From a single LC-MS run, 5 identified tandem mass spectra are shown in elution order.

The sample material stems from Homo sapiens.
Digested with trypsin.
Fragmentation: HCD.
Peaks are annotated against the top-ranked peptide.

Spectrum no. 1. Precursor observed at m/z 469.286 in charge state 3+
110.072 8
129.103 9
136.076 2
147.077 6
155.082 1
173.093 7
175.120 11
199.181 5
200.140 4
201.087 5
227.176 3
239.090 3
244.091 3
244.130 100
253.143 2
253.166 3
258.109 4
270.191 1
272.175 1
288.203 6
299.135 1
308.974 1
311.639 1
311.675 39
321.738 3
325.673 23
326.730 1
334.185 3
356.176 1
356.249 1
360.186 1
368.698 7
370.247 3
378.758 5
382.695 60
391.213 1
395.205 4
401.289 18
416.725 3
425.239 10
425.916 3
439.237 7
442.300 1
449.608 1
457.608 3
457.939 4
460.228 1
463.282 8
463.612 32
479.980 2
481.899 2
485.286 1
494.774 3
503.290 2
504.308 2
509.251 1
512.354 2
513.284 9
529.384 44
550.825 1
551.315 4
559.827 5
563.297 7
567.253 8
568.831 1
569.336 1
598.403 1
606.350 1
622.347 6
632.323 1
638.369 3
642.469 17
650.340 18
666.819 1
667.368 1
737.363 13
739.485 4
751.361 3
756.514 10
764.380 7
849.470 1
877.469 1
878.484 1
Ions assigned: y1 +R 175.12, y2 +I 288.20, y3 +I 401.29, y4 +K 529.38, y5 +I 642.47, y5^2 321.74, y6 +N 756.51, y6^2 378.76, y9^2 +GGH 504.31, y10^2 +E 568.83, b2 +IR 270.19, b5 +EGG 513.28, b6 +H 650.34, b6^2 325.67, b7 +N 764.38, b7^2 382.70, b8 +I 877.47, b8^2 439.24, b9^2 +K 503.29, b10^2 +I 559.83, y4-NH3 512.35, y6-NH3 739.49, y6-NH3^2 370.25, y11-NH3^2 638.37, b2-NH3 253.17, b6-H2O 632.32, b9-NH3^2 494.77, b10-H2O^2 550.83, b10-NH3^2 551.32, a5 485.29, a6 622.35, a8 849.47, precursor-H2O^3 463.28, precursor-NH3^3 463.61, internal-II-CO 199.18, internal-II 227.18, imm H 110.07, y10^2+i 569.34
Top hit: IREGGHNIKIIR (secure)

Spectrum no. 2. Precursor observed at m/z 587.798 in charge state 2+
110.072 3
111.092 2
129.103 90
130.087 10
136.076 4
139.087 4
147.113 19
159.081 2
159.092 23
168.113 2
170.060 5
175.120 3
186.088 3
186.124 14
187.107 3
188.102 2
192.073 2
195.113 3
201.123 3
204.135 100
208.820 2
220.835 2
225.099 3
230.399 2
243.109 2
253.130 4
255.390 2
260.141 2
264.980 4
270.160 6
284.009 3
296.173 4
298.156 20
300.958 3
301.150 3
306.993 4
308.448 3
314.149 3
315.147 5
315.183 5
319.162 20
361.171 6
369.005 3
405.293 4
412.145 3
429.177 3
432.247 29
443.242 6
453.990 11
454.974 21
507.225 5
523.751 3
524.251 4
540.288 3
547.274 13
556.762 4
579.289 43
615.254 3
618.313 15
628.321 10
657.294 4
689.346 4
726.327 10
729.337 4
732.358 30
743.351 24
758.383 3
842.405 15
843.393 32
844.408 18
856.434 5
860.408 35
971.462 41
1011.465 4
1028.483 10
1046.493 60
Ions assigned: y1 +K 147.11, y2 +G 204.14, y3 +N[+0.9840] 319.16, y4 +L 432.25, y5 +D 547.27, y6 +A 618.31, y7 +N 732.36, y8 +Q 860.41, y9 +W 1046.49, y9^2 523.75, b2 +KW 315.18, b3 +Q 443.24, b5 +NA 628.32, b6 +D 743.35, b7 +L 856.43, b8 +N[+0.9840] 971.46, b9 +G 1028.48, y1-H2O 129.10, y1-NH3 130.09, y2-H2O 186.12, y2-NH3 187.11, y3-H2O 301.15, y8-H2O 842.41, y8-NH3 843.39, b2-NH3 298.16, b6-NH3 726.33, b9-NH3 1011.47, precursor-NH3^2 579.29, internal-NA 186.09, internal-QN 243.11, internal-QNA 314.15, internal-WQ 315.15, internal-QNAD 429.18, imm W 159.09, y9^2+i 524.25
Top hit: KWQNADLN[+0.9840]GK (secure)

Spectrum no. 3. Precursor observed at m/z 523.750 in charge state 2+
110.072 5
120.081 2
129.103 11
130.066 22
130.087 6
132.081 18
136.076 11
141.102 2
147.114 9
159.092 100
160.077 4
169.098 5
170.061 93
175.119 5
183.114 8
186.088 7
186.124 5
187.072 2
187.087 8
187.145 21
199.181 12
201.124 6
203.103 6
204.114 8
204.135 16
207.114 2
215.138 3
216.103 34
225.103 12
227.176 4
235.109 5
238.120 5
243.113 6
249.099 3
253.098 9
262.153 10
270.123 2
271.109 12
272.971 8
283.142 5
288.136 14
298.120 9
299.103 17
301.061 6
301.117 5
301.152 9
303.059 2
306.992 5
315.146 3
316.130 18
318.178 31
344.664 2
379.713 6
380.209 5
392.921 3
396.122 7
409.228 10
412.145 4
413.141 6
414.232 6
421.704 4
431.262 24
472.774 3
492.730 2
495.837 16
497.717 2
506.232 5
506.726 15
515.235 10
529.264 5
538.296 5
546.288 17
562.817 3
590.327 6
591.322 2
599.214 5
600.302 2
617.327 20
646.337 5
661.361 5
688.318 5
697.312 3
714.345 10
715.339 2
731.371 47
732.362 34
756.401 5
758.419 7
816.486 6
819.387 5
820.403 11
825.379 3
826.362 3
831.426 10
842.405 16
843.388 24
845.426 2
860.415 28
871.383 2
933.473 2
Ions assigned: y1 +K 147.11, y2 +G 204.14, y3 +N 318.18, y4 +L 431.26, y5 +D 546.29, y6 +A 617.33, y7 +N 731.37, y8 +Q[+0.9840] 860.42, b2 +WQ[+0.9840] 316.13, y1-H2O 129.10, y1-NH3 130.09, y2-H2O 186.12, y3-NH3 301.15, y4-NH3 414.23, y5-NH3 529.26, y6-NH3 600.30, y7-NH3 714.35, y8-H2O 842.41, y8-NH3 843.39, y8-H2O^2 421.70, b2-H2O 298.12, b2-NH3 299.10, b5-NH3 599.21, a2 288.14, precursor-NH3^2 515.24, internal-NA 186.09, internal-AD 187.07, internal-NAD 301.12, imm W 159.09
Top hit: WQ[+0.9840]NADLNGK (probable); or WQN[+0.9840]ADLNGK (outside chance)
Too few site-determining ions to place the modification firmly.

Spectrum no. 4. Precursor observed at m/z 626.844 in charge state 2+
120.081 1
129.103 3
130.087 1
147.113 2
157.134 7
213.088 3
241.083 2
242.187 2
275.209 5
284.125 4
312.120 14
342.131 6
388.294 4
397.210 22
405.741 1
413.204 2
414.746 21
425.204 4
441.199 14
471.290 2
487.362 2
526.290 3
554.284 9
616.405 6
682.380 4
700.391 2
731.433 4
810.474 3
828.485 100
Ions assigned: y1 +K 147.11, y2 +K 275.21, y3 +I 388.29, y4 +V 487.36, y5 +E 616.41, y6 +D 731.43, y7 +P 828.49, y7^2 414.75, y8^2 +I 471.29, b2 +[-17.0265]-QE 241.08, b3 +A 312.12, b4 +I 425.20, y1-H2O 129.10, y1-NH3 130.09, y7-H2O 810.47, y7-H2O^2 405.74, a2 213.09, a3 284.13, a4 397.21, internal-IK 242.19, internal-PDE 342.13, internal-PDEV 441.20, internal-PDEVI 554.28, internal-PDEVIK 682.38
Top hit: [-17.0265]-QEAIPDEVIKK (secure)

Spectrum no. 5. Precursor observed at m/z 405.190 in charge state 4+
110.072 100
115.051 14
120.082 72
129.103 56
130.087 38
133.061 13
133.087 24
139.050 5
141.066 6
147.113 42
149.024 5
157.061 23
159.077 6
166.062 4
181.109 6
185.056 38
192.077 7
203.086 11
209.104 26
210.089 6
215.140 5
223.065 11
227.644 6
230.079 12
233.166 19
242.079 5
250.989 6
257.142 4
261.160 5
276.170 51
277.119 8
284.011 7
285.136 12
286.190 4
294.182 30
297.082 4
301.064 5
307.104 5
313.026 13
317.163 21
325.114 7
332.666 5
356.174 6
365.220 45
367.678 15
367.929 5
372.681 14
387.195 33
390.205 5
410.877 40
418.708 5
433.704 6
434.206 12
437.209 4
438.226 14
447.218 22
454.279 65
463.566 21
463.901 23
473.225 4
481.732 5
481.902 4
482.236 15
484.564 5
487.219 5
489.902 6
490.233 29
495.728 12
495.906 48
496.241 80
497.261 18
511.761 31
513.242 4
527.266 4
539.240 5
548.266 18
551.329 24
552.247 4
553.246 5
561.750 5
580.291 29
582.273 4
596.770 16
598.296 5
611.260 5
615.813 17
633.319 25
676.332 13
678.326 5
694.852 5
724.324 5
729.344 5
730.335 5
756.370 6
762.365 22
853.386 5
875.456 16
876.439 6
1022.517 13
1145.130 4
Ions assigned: y1 +K 147.11, y2 +F 294.18, y3 +A 365.22, y5 +HM 633.32, y5^2 317.16, y6 +E 762.37, y7 +L 875.46, y7^2 438.23, y8 +F 1022.52, y8^2 511.76, y9^2 +H 580.29, y9^3 387.20, y10^2 +A 615.81, y10^3 410.88, y12^2 +GT 694.85, y12^3 463.57, b2 +NN[+0.9840] 230.08, b10^2 561.75, y1-H2O 129.10, y1-NH3 130.09, y2-H2O 276.17, y6-H2O^2 372.68, b10-NH3^2 553.25, internal-GT-H2O 141.07, internal-GT 159.08, internal-AH-CO 181.11, internal-MA 203.09, internal-AH 209.10, internal-FL-CO 233.17, internal-HF-CO 257.14, internal-FL 261.16, internal-HF 285.14, internal-AHF 356.17, internal-FLE 390.21, internal-HFLE 527.27, imm H 110.07, imm F 120.08, y12^3+i 463.90
Top hit: NN[+0.9840]GTAHFLEHMAFK (probable)